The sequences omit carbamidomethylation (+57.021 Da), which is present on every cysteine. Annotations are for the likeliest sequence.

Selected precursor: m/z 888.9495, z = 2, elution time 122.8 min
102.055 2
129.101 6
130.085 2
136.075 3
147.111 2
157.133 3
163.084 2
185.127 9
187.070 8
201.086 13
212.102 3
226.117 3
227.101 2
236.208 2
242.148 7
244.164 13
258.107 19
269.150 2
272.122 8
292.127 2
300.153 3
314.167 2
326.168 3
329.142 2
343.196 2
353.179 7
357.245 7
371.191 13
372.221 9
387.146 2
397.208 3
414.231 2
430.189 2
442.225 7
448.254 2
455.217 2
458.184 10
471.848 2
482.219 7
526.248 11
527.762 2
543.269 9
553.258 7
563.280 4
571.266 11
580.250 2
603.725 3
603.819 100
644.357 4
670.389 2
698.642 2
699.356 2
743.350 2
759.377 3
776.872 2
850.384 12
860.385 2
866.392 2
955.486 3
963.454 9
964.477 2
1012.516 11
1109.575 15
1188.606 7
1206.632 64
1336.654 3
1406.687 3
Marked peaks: [(147.111, "y1"), (244.164, "y2"), (357.245, "y3"), (644.357, "y6"), (759.377, "y7"), (955.486, "y9"), (1012.516, "y10"), (1109.575, "y11"), (1206.632, "y12"), (603.819, "y12(2+)"), (1406.687, "y14"), (185.127, "b2"), (242.148, "b3"), (371.191, "b4"), (442.225, "b5"), (571.266, "b6"), (129.101, "y1-H2O"), (130.085, "y1-NH3"), (1188.606, "y12-H2O"), (353.179, "b4-H2O"), (553.258, "b6-H2O"), (157.133, "a2"), (343.196, "a4"), (414.231, "a5"), (543.269, "a6"), (187.070, "GE internal"), (201.086, "EA internal"), (227.101, "EP internal"), (258.107, "GEA internal"), (300.153, "LGE internal"), (326.168, "DLP internal"), (387.146, "GEAE internal"), (448.254, "PPGPV internal"), (563.280, "PPGPVD internal"), (102.055, "imm(E)")]
Best candidate: ALGEAEPPGPVDATDLPK [0.99]
Formula: C78H125N19O28
Monoisotopic mass: 1775.8941 Da
Error: -5.5 ppm
Share of listed intensity explained: 76%
Taxon: Homo sapiens
Order not fixed by the main ion series: A1-L2, P10-V11, A13-D15

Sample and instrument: The sample comes from Homo sapiens. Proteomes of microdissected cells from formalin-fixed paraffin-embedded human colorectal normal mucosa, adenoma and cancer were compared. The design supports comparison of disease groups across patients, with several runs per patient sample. Sample details: material: colorectal tissue, microdissected cells (FFPE); clinical group: adenoma. Fragmentation = HCD.